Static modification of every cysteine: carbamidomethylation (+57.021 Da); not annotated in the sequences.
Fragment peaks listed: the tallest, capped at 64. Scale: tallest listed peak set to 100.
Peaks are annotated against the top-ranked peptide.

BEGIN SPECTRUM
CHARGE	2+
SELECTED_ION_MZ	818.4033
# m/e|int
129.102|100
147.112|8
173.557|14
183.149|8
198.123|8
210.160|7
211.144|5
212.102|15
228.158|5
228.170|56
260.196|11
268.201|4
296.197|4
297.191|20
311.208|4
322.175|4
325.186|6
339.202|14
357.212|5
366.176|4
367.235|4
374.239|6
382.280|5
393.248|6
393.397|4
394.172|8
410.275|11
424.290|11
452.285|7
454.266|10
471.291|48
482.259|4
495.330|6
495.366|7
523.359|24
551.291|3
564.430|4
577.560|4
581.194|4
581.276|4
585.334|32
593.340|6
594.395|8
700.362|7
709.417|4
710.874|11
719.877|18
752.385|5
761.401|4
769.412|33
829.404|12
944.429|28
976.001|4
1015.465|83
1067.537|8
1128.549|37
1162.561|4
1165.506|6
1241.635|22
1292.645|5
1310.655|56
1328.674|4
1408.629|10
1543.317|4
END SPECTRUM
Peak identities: 129.102 y(1)-H2O+, 147.112 y(1)+, 210.160 b(2)-H2O+, 211.144 b(2)-NH3+, 212.102 internal NP, 228.170 b(2)+, 260.196 y(2)+, 297.191 b(3)-H3PO4+, 325.186 internal PNL, 357.212 y(3)-NH3+, 374.239 y(3)+, 394.172 internal S[Phospho]LI, 410.275 b(4)-H3PO4+, 454.266 y(4)-NH3+, 471.291 y(4)+, 523.359 b(5)-H3PO4+, 585.334 y(5)+, 594.395 b(6)-H3PO4+, 700.362 y(6)+, 709.417 b(7)-H3PO4+, 719.877 y(13)-H3PO4++, 769.412 precursor-H3PO4++, 829.404 y(7)+, 944.429 y(8)+, 1015.465 y(9)+, 1067.537 b(10)-H3PO4+, 1128.549 y(10)+, 1165.506 b(10)+, 1241.635 y(11)+, 1310.655 y(12)-H3PO4+, 1408.629 y(12)+
Peptide candidates:
1. VKS[Phospho]LIADEDNPNLK: confident
Modifications: phosphorylation on S3
Formula: C67H115N18O27P
Cleavages seen: 12 of 13

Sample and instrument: The study covers Escherichia coli and Homo sapiens.